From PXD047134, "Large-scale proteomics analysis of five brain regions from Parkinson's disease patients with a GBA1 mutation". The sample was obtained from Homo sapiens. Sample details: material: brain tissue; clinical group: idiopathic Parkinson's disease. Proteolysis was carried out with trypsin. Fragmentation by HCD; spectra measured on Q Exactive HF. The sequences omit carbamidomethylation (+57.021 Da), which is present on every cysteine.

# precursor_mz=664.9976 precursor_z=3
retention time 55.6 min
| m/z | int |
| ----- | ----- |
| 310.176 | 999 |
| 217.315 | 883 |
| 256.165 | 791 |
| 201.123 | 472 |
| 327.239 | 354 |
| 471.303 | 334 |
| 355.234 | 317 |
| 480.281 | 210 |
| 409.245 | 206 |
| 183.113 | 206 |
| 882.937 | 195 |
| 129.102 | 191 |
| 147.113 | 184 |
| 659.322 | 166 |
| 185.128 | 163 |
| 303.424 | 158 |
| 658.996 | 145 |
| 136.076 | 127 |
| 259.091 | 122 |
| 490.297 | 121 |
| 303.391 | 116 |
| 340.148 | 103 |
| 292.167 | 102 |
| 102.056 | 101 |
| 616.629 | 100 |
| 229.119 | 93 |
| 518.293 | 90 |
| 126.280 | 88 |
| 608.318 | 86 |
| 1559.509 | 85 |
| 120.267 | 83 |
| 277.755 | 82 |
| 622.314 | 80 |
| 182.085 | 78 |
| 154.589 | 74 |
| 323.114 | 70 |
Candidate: EVEEYKNFRPDDPARK, 0.90
PTMs: none | Elemental formula: C87H133N25O29 | Monoisotopic mass: 1991.9701 Da | Precursor error: +0.4 ppm | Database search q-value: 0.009 | Organism: Homo sapiens | Order not fixed by the main ion series: E1-V2, E3-K6, N7-D12, P13-R15
Peaks accounted for:
ion	m/z
y1	147.113
y4	471.303
y10 2+	608.318
y14 2+	882.937
b2	229.119
y1-H2O	129.102
b3-H2O	340.148
a1	102.056
a2	201.123
precursor-H2O 3+	658.996
precursor-NH3 3+	659.322
imm. Y	136.076